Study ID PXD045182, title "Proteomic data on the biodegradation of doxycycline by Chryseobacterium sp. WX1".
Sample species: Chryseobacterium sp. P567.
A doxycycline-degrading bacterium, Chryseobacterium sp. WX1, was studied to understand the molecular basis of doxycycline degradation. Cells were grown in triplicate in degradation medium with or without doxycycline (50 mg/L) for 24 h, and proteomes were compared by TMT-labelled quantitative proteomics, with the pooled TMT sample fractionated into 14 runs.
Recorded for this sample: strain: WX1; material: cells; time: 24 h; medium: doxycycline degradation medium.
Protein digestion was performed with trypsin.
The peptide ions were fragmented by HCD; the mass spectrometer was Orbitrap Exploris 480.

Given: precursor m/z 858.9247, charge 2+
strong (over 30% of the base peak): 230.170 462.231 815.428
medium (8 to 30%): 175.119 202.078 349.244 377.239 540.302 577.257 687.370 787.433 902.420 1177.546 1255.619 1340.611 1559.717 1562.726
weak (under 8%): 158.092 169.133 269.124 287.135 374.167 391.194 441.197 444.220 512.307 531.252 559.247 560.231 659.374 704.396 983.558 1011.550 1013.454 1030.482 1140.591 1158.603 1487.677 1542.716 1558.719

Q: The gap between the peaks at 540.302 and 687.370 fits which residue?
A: The step is 147.068; phenylalanine (F) has residue mass 147.068 and matches it.

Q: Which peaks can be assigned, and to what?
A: {"175.119": "y1 +R", "391.194": "y3 +SE", "462.231": "y4 +A", "577.257": "y5 +N[+0.9840]", "902.420": "y8 +PVE", "1030.482": "y9 +Q", "1177.546": "y10 +F", "1340.611": "y11 +Y", "377.239": "b1 +[+229.1629]-F", "540.302": "b2 +Y", "687.370": "b3 +F", "815.428": "b4 +Q", "1011.550": "b6 +PV", "1140.591": "b7 +E", "1255.619": "b8 +N[+0.9840]", "158.092": "y1-NH3", "287.135": "y2-NH3", "374.167": "y3-NH3", "444.220": "y4-H2O", "559.247": "y5-H2O", "560.231": "y5-NH3", "1013.454": "y9-NH3", "349.244": "a1", "512.307": "a2", "659.374": "a3", "787.433": "a4", "983.558": "a6", "441.197": "internal PVEN[+0.9840]", "230.170": "tag ion"}

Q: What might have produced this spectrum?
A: [+229.1629]-FYFQPVEN[+0.9840]ASER
Est. probability: 0.99